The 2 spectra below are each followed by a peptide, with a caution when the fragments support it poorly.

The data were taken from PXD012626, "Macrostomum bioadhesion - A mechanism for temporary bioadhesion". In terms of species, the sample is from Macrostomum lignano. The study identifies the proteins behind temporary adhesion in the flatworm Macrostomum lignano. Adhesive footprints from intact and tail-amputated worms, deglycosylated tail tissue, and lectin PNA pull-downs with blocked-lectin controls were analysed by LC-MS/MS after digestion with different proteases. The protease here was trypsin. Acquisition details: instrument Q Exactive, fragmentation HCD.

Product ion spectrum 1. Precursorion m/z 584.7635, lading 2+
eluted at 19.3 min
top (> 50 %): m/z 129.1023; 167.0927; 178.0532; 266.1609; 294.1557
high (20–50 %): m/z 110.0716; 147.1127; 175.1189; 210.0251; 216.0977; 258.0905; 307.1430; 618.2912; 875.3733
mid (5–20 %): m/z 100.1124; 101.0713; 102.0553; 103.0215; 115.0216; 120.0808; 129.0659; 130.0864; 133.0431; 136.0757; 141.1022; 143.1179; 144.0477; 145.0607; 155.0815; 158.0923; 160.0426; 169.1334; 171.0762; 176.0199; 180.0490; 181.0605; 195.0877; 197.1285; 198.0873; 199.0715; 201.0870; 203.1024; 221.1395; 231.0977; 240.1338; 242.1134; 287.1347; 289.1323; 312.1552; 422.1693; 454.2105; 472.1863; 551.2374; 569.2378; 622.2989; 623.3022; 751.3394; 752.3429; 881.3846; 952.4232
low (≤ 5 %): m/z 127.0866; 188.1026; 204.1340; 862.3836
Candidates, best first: {"(cam)-HVPC(cam)PVDC(cam)K": "50%", "H(cam)VPC(cam)PVDC(cam)K": "35%"}
The peaks do not settle the modification site.
Labelled peaks, assuming the first: Imm-H at 110.0716; y(1)-H2O at 129.1023; y(1)-NH3 at 130.0864; Imm-C(cam) at 133.0431; y(1) at 147.1127; a(1) at 167.0927; int VP-CO at 169.1334; b(1) at 195.0877; int VP at 197.1285; int PC(cam) at 258.0905; a(2) at 266.1609; y(2)-H2O at 289.1323; b(2) at 294.1557; y(2) at 307.1430; int PVD at 312.1552; y(3) at 422.1693; int VPC(cam)P at 454.2105; int C(cam)PVD at 472.1863; b(4) at 551.2374; int PC(cam)PVD at 569.2378; y(5) at 618.2912; b(7) at 862.3836; y(7) at 875.3733

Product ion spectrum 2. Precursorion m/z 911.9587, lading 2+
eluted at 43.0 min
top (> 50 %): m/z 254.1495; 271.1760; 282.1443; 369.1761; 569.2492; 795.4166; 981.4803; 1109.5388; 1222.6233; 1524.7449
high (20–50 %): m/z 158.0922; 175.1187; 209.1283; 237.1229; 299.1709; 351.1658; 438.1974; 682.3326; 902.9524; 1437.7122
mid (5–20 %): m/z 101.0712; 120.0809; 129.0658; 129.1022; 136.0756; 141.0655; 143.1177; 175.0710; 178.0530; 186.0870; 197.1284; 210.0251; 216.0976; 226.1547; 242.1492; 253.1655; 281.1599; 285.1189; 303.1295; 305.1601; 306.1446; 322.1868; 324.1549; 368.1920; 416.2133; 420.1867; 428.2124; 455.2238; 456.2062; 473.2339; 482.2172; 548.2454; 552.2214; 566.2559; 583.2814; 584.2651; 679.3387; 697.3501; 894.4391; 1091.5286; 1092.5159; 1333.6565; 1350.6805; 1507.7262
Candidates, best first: unassigned